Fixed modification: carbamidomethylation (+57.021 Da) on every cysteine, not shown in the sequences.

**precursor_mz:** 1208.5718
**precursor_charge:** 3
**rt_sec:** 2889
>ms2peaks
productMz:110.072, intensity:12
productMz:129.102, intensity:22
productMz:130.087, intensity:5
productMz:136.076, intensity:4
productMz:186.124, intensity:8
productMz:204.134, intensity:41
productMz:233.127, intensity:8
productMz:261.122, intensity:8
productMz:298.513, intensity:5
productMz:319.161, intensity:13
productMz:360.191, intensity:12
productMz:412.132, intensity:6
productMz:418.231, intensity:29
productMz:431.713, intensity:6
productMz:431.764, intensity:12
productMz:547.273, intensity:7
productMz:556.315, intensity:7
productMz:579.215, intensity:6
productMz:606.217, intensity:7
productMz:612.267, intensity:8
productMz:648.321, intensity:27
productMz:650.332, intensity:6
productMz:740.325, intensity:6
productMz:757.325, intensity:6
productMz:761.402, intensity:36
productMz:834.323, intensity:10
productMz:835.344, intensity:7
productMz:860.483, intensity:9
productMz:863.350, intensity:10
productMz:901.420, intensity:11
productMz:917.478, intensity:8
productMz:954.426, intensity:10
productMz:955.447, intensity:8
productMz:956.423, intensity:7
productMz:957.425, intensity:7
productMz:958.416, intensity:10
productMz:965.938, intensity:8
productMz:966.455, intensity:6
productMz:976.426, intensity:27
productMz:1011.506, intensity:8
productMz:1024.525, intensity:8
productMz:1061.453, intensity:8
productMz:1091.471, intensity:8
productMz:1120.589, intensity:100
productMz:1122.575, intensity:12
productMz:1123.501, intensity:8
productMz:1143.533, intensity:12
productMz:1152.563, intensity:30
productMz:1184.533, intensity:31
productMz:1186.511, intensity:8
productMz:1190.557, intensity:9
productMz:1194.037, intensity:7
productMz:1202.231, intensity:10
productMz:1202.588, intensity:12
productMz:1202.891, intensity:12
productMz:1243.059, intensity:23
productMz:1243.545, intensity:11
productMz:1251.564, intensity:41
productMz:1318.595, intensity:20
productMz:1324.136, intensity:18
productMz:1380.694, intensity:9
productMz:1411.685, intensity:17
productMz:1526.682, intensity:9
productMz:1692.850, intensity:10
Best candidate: TVCFYGHLDVQPADRGDGWLTDPYVLTEVDGK
How sure: very likely, 90%
Lower-ranked matches: none in contention
Monoisotopic mass: 3622.7038 Da | Bonds covered: 9 of 31 | From protein: Beta-Ala-His dipeptidase (CNDP1, Q96KN2) | Protein positions: 126-157 | Order not fixed by the main ion series: T1-Q11, P12-D17, G18-D22, P23-V25, G31-K32
Peak labels:
imm. H: 110.072
y1-H2O: 129.102
y1-NH3: 130.087
imm. Y: 136.076
y2-H2O: 186.124
y2: 204.134
PY-CO internal: 233.127
PY internal: 261.122
y3: 319.161
PYV internal: 360.191
y4: 418.231
y5: 547.273
y6: 648.321
y7: 761.402
y10: 1120.589
y21 2+: 1152.563
parent-NH3 3+: 1202.891
y15: 1692.850

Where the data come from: Taxonomy: Homo sapiens. Fragmentation mode: HCD.